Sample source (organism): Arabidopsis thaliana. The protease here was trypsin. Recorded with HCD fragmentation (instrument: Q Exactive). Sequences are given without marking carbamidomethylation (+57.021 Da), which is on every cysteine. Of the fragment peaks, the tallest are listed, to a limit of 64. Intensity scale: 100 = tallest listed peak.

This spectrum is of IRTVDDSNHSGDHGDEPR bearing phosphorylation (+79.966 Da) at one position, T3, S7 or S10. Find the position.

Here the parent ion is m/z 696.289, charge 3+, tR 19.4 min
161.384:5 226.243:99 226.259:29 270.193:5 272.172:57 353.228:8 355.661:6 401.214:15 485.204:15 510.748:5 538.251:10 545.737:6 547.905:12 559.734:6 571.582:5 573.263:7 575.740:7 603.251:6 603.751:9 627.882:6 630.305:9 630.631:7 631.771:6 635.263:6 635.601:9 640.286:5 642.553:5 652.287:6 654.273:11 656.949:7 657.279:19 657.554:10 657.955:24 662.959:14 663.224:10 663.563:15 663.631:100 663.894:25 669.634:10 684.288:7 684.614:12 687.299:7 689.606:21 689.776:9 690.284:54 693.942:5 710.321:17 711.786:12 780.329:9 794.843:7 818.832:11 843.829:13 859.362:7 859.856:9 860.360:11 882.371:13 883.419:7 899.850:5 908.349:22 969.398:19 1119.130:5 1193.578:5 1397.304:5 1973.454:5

The residue carrying it is T3: IRT(ph)VDDSNHSGDHGDEPR. T3 fits y12++ at 654.273, y13++ at 711.786 and y15++ at 818.832; the alternative, S7, fails to. Localization to T3 is in line with y9++ at 485.204, y13++ at 711.786 and y9 at 969.398; localization to S10 is not.

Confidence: near certain, 99%
Marked peaks:
* 272.17 = y2
* 401.21 = y3
* 573.26 = y5
* 710.32 = y6
* 355.66 = y6++
* 882.37 = y8
* 969.40 = y9
* 485.20 = y9++
* 654.27 = y12++
* 711.79 = y13++
* 818.83 = y15++
* 270.19 = b2
* 780.33 = b6
* 559.73 = b9++
* 603.25 = b10++
* 843.83 = b15++
* 908.35 = b16++
* 353.23 = b3-H3PO4
* 883.42 = b8-H3PO4
* 510.75 = b9-H3PO4++
* 640.29 = b12-H3PO4++
* 794.84 = b15-H3PO4++
* 859.36 = b16-H3PO4++
* 663.63 = p-H3PO4+++
* 690.28 = p-H2O+++
* 859.86 = b16-H3PO4++ iso1
* 860.36 = b16-H3PO4++ iso2